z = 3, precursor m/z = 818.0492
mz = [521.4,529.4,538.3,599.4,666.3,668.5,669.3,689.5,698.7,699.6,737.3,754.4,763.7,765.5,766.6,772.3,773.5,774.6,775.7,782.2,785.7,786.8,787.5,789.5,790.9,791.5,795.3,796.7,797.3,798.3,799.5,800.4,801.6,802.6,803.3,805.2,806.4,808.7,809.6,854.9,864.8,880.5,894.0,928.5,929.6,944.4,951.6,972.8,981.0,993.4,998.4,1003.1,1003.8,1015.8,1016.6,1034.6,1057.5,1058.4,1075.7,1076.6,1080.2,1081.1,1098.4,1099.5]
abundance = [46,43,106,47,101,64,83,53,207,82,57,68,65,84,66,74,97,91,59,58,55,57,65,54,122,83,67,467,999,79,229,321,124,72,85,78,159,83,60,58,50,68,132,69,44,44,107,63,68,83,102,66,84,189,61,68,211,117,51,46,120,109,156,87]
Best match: M[Oxidation]GDKGYFIEPTVFADVKDEM[Oxidation]K (0.99)
PTMs: oxidation on M1 and oxidation on M20 | Chemical formula: C109H166N24O36S2 | Theoretical neutral mass: 2451.1338 Da | Mass error: -3.3 ppm | Share of listed intensity explained: 41% | Bond coverage: 12 of 20 | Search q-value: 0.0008 | Observed mass: 2451.126 Da | Residues the ladder does not order: M1-K4, G5-I8, P10-T11, M20-K21
Peaks accounted for:
538.3 → y4
599.4 → y10++
666.3 → y5
698.7 → y12++
765.5 → y6
797.3 → b7-H2O
880.5 → y7
894.0 → b16++
928.5 → b8
929.6 → b8 isotope
951.6 → y8
1003.1 → y17++
1015.8 → b18++
1057.5 → b9
1058.4 → b9 isotope
1080.2 → b19++
1098.4 → y9
1099.5 → y9 isotope

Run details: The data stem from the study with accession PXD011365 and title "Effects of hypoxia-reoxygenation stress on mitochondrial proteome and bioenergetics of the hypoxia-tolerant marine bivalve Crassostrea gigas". Taxonomy: Magallana gigas. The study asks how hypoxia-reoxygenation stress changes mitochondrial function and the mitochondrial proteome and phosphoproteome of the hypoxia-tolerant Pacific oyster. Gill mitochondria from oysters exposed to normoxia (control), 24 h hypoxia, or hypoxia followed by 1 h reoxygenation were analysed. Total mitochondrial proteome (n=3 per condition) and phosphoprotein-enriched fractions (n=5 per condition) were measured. Sample conditions: material: gill mitochondria. The peptides result from digestion with trypsin. Fragmentation was done with CID. MS2 resolution: low (0.5 m/z tolerance).